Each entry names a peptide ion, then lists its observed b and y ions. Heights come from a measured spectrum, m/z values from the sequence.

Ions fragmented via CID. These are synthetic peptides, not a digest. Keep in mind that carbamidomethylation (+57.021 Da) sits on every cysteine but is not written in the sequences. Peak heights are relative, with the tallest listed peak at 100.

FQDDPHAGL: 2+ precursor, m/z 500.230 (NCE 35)
189.123 ... 1.0 <y2>
247.640 ... 2.0 <y5++>
260.160 ... 6.0 <y3>
276.134 ... 65.0 <b2>
370.654 ... 3.0 <b6++>
391.161 ... 14.0 <b3>
397.219 ... 5.0 <y4>
406.172 ... 5.0 <b7++>
426.696 ... 12.0 <y8++>
434.683 ... 9.0 <b8++>
494.272 ... 83.0 <y5>
506.188 ... 15.0 <b4>
609.299 ... 10.0 <y6>
724.326 ... 100.0 <y7>
740.300 ... 6.0 <b6>
811.337 ... 2.0 <b7>
852.385 ... 3.0 <y8>
868.358 ... 1.0 <b8>

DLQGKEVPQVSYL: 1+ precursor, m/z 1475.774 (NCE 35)
414.198 ... 2.0 <b4>
542.293 ... 15.0 <b5>
671.336 ... 18.0 <b6>
706.377 ... 48.0 <y6>
770.404 ... 100.0 <b7>
805.445 ... 13.0 <y7>
867.457 ... 4.0 <b8>
934.488 ... 2.0 <y8>
995.516 ... 17.0 <b9>
1062.583 ... 5.0 <y9>
1094.584 ... 72.0 <b10>
1119.604 ... 21.0 <y10>
1181.616 ... 23.0 <b11>
1247.663 ... 4.0 <y11>
1344.679 ... 46.0 <b12>
1360.747 ... 39.0 <y12>

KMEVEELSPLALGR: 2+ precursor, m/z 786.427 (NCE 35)
232.140 ... 2.0 <y2>
260.143 ... 3.0 <b2>
345.224 ... 4.0 <y3>
357.219 ... 4.0 <y7++>
389.185 ... 8.0 <b3>
416.262 ... 6.0 <y4>
473.731 ... 2.0 <b8++>
488.254 ... 12.0 <b4>
522.258 ... 2.0 <b9++>
529.346 ... 5.0 <y5>
542.803 ... 6.0 <y10++>
578.800 ... 2.0 <b10++>
592.338 ... 3.0 <y11++>
614.318 ... 4.0 <b11++>
617.296 ... 17.0 <b5>
626.398 ... 78.0 <y6>
656.859 ... 17.0 <y12++>
670.860 ... 6.0 <b12++>
699.371 ... 3.0 <b13++>
713.430 ... 100.0 <y7>
722.379 ... 7.0 <y13++>
746.339 ... 24.0 <b6>
826.515 ... 62.0 <y8>
859.423 ... 38.0 <b7>
946.455 ... 33.0 <b8>
955.557 ... 63.0 <y9>
1043.508 ... 2.0 <b9>
1084.600 ... 74.0 <y10>
1156.592 ... 5.0 <b10>
1183.668 ... 36.0 <y11>
1227.629 ... 7.0 <b11>
1312.711 ... 37.0 <y12>
1340.713 ... 9.0 <b12>
1397.734 ... 6.0 <b13>
1443.751 ... 27.0 <y13>

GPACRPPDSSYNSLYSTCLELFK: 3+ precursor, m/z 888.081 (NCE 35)
294.181 ... 5.0 <y2>
386.149 ... 1.0 <b4>
407.265 ... 7.0 <y3>
426.195 ... 2.0 <b8++>
513.227 ... 1.0 <b10++>
536.308 ... 10.0 <y4>
542.250 ... 8.0 <b5>
580.786 ... 4.0 <y9++>
594.759 ... 9.0 <b11++>
637.328 ... 3.0 <y10++>
649.392 ... 7.0 <y5>
651.780 ... 18.0 <b12++>
680.844 ... 5.0 <y11++>
695.296 ... 22.0 <b13++>
736.356 ... 1.0 <b7>
737.866 ... 15.0 <y12++>
751.838 ... 92.0 <b14++>
809.423 ... 18.0 <y6>
819.398 ... 11.0 <y13++>
833.370 ... 73.0 <b15++>
851.383 ... 11.0 <b8>
862.914 ... 3.0 <y14++>
876.886 ... 33.0 <b16++>
906.430 ... 1.0 <y15++>
910.470 ... 25.0 <y7>
927.410 ... 9.0 <b17++>
938.415 ... 3.0 <b9>
963.943 ... 2.0 <y16++>
997.502 ... 73.0 <y8>
1007.425 ... 7.0 <b18++>
1012.469 ... 1.0 <y17++>
1025.447 ... 4.0 <b10>
1060.996 ... 6.0 <y18++>
1063.967 ... 11.0 <b19++>
1128.488 ... 15.0 <b20++>
1139.046 ... 4.0 <y19++>
1160.566 ... 100.0 <y9>
1185.031 ... 17.0 <b21++>
1188.510 ... 7.0 <b11>
1219.062 ... 5.0 <y20++>
1254.580 ... 4.0 <y21++>
1258.565 ... 20.0 <b22++>
1273.650 ... 14.0 <y10>
1302.553 ... 4.0 <b12>
1303.107 ... 4.0 <y22++>
1360.682 ... 11.0 <y11>
1389.585 ... 1.0 <b13>
1474.725 ... 4.0 <y12>
1502.669 ... 3.0 <b14>

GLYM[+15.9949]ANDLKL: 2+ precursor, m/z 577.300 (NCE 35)
260.197 ... 29.2 <y2>
334.176 ... 7.7 <b3>
373.281 ... 16.9 <y3>
481.212 ... 20.0 <b4>
488.308 ... 29.2 <y4>
492.247 ... 100.0 <y8++>
511.752 ... 49.2 <b9++>
548.789 ... 10.8 <y9++>
552.249 ... 16.9 <b5>
602.351 ... 15.4 <y5>
666.292 ... 15.4 <b6>
673.388 ... 23.1 <y6>
781.319 ... 15.4 <b7>
820.423 ... 24.6 <y7>
894.403 ... 55.4 <b8>
983.487 ... 18.5 <y8>
1022.498 ... 18.5 <b9>

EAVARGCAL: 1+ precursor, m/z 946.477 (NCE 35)
300.155 ... 2.0 <b3>
363.170 ... 2.0 <y3>
371.193 ... 2.0 <b4>
527.294 ... 35.0 <b5>
576.292 ... 9.0 <y5>
584.315 ... 8.0 <b6>
647.329 ... 6.0 <y6>
744.346 ... 7.0 <b7>
746.398 ... 3.0 <y7>
815.383 ... 30.0 <b8>
817.435 ... 100.0 <y8>

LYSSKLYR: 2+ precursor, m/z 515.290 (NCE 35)
175.119 ... 15.1 <y1>
277.155 ... 12.9 <b2>
290.160 ... 2.1 <b5++>
333.700 ... 3.2 <y5++>
338.182 ... 7.5 <y2>
364.187 ... 5.4 <b3>
377.216 ... 48.4 <y6++>
428.234 ... 1.1 <b7++>
451.219 ... 22.6 <b4>
458.748 ... 100.0 <y7++>
579.361 ... 11.8 <y4>
666.393 ... 19.4 <y5>
692.398 ... 3.2 <b6>
753.425 ... 81.7 <y6>
855.461 ... 5.4 <b7>
916.489 ... 4.3 <y7>

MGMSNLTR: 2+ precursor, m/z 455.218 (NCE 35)
175.119 ... 8.0 <y1>
189.069 ... 29.0 <b2>
276.167 ... 12.0 <y2>
320.110 ... 28.0 <b3>
361.187 ... 16.0 <y6++>
389.251 ... 31.0 <y3>
407.142 ... 12.0 <b4>
503.294 ... 29.0 <y4>
521.185 ... 7.0 <b5>
590.326 ... 91.0 <y5>
634.269 ... 2.0 <b6>
721.366 ... 43.0 <y6>
735.316 ... 5.0 <b7>
778.388 ... 100.0 <y7>

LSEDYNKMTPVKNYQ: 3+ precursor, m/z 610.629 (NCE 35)
201.123 ... 4.0 <b2>
310.140 ... 1.0 <y2>
374.703 ... 80.0 <y6++>
425.227 ... 9.0 <y7++>
425.701 ... 7.0 <b7++>
445.193 ... 3.0 <b4>
490.747 ... 1.0 <y8++>
491.221 ... 6.0 <b8++>
541.745 ... 60.0 <b9++>
552.278 ... 9.0 <y4>
554.795 ... 2.0 <y9++>
590.271 ... 12.0 <b10++>
651.346 ... 7.0 <y5>
693.348 ... 7.0 <y11++>
703.853 ... 2.0 <b12++>
722.299 ... 4.0 <b6>
748.399 ... 100.0 <y6>
750.861 ... 19.0 <y12++>
760.874 ... 4.0 <b13++>
815.383 ... 49.0 <y13++>
842.406 ... 29.0 <b14++>
849.446 ... 13.0 <y7>
850.394 ... 18.0 <b7>
858.898 ... 21.0 <y14++>
980.487 ... 1.0 <y8>
981.435 ... 8.0 <b8>
1082.482 ... 24.0 <b9>

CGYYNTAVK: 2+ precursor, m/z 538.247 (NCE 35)
218.059 ... 16.0 <b2>
246.181 ... 8.0 <y2>
317.218 ... 6.0 <y3>
381.123 ... 72.0 <b3>
418.266 ... 11.0 <y4>
429.721 ... 8.0 <y7++>
532.309 ... 27.0 <y5>
658.229 ... 2.0 <b5>
695.372 ... 100.0 <y6>
759.277 ... 1.0 <b6>
830.314 ... 4.0 <b7>
858.436 ... 50.0 <y7>
915.457 ... 13.0 <y8>
929.382 ... 8.0 <b8>

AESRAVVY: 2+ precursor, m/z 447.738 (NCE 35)
182.081 ... 51.0 <y1>
201.087 ... 4.0 <b2>
281.150 ... 30.0 <y2>
307.666 ... 2.0 <b6++>
357.201 ... 15.0 <b7++>
515.257 ... 2.0 <b5>
614.326 ... 42.0 <b6>
694.388 ... 12.0 <y6>
713.394 ... 100.0 <b7>

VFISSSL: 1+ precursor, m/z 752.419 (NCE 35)
219.134 ... 9.2 <y2>
247.144 ... 21.1 <b2>
306.166 ... 5.3 <y3>
360.228 ... 27.6 <b3>
393.198 ... 43.4 <y4>
447.260 ... 56.6 <b4>
506.282 ... 89.5 <y5>
534.292 ... 57.9 <b5>
621.324 ... 100.0 <b6>
653.350 ... 7.9 <y6>

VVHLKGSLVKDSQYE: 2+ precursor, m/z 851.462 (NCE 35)
311.124 ... 7.7 <y2>
336.203 ... 45.0 <b3>
361.221 ... 2.2 <b7++>
434.706 ... 1.1 <y7++>
439.182 ... 2.2 <y3>
449.287 ... 30.8 <b4>
491.248 ... 2.2 <y8++>
526.214 ... 6.6 <y4>
531.345 ... 3.3 <b10++>
534.764 ... 2.2 <y9++>
563.275 ... 3.3 <y10++>
577.382 ... 14.3 <b5>
588.859 ... 11.0 <b11++>
627.322 ... 2.2 <y11++>
632.375 ... 5.5 <b12++>
634.404 ... 7.7 <b6>
641.241 ... 8.8 <y5>
683.864 ... 8.8 <y12++>
696.404 ... 50.5 <b13++>
721.436 ... 18.7 <b7>
752.394 ... 68.1 <y13++>
769.336 ... 69.2 <y6>
777.936 ... 100.0 <b14++>
801.928 ... 13.2 <y14++>
834.520 ... 60.4 <b8>
868.405 ... 20.9 <y7>
933.588 ... 68.1 <b9>
981.489 ... 6.6 <y8>
1061.683 ... 25.3 <b10>
1068.521 ... 12.1 <y9>
1125.542 ... 68.1 <y10>
1176.710 ... 27.5 <b11>
1253.637 ... 35.2 <y11>
1263.742 ... 7.7 <b12>
1366.721 ... 18.7 <y12>
1391.801 ... 7.7 <b13>
1503.780 ... 1.1 <y13>